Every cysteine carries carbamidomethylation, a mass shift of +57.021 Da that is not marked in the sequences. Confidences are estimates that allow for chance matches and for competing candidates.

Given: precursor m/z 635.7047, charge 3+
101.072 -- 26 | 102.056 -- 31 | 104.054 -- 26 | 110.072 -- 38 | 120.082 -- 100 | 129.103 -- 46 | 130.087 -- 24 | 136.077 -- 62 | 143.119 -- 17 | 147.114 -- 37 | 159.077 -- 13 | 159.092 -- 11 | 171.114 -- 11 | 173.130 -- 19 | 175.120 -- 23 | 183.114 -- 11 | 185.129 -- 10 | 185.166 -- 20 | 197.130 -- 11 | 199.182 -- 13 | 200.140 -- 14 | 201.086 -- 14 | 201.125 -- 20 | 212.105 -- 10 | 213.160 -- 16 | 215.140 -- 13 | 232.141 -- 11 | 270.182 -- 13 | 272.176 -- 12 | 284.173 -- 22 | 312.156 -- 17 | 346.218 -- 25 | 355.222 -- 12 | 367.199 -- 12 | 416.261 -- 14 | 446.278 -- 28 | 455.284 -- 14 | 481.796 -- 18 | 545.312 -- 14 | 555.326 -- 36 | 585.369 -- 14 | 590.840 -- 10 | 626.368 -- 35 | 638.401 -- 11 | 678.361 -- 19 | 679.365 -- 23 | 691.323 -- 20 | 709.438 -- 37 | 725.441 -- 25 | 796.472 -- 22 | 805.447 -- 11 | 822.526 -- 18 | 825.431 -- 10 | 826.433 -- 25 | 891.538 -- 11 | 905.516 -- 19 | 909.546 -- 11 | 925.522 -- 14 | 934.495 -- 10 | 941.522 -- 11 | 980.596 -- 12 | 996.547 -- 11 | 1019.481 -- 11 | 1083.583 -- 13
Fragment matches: 147.11 = y1 | 284.17 = y2 | 555.33 = y5 | 626.37 = y6 | 725.44 = y7 | 796.47 = y8 | 925.52 = y9 | 996.55 = y10 | 1083.58 = y11 | 638.40 = b6 | 709.44 = b7 | 355.22 = b7++ | 822.53 = b8 | 909.55 = b9 | 455.28 = b9++ | 980.60 = b10 | 590.84 = b12++ | 129.10 = y1-H2O | 130.09 = y1-NH3 | 346.22 = b7-H2O++ | 891.54 = b9-H2O | 446.28 = b9-H2O++ | 481.80 = b10-H2O++ | 102.06 = immonium E | 110.07 = immonium H
Likeliest peptide: RGPLLTALSAEAVASALHK (confidence 99%)
Precursor mass error: +4.2 ppm; From protein: Centrosome-associated protein CEP250 (CEP250, Q9BV73); Protein positions: 1229-1247; Residues whose order the peaks leave open: R1-T6, S15-L17

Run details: Organism(s): Homo sapiens. Experimental condition: material: cell line; clinical group: cervical cancer; strain: ME180. Proteins were proteolysed with trypsin. Fragmented by HCD.